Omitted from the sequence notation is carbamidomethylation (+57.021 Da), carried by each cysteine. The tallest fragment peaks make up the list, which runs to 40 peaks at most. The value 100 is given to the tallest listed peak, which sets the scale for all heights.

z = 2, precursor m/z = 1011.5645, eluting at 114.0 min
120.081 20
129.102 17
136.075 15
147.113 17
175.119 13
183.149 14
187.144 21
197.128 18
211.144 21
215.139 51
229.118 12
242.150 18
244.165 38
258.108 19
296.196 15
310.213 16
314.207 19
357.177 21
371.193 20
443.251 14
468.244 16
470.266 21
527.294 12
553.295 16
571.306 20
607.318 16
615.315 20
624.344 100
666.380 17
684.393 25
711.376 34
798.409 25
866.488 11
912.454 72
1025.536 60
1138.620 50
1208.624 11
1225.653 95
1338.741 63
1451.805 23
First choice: TLVEQLLSLLNSSPGPPTR - 99%
Modifications: none | Monoisotopic mass: 2021.1157 Da | Backbone bonds with an ion: 14 of 18 | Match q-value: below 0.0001
Peaks accounted for: 175.12 is y1, 187.14 is a2, 197.13 is b2-H2O, 215.14 is b2, 229.12 is VE internal, 242.15 is QL internal, 258.11 is EQ internal, 296.20 is b3-H2O, 314.21 is b3, 357.18 is VEQ internal, 371.19 is EQL internal, 443.25 is b4, 527.29 is y5, 553.30 is b5-H2O, 571.31 is b5, 607.32 is y6-NH3, 624.34 is y6, 666.38 is b6-H2O, 684.39 is b6, 711.38 is y7, 798.41 is y8, 912.45 is y9, 1025.54 is y10, 1138.62 is y11, 1208.62 is y12-NH3, 1225.65 is y12, 1338.74 is y13

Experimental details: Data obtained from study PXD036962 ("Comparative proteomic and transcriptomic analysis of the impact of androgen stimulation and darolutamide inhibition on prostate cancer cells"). This sample is of Homo sapiens origin. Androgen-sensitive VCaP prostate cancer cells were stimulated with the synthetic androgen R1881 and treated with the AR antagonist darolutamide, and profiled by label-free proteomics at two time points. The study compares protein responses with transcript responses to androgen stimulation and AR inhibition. Experimental condition: strain: VCaP; material: prostate cancer cell line. The sample was digested using trypsin. The instrument was Q Exactive Plus, and the fragmentation method was HCD.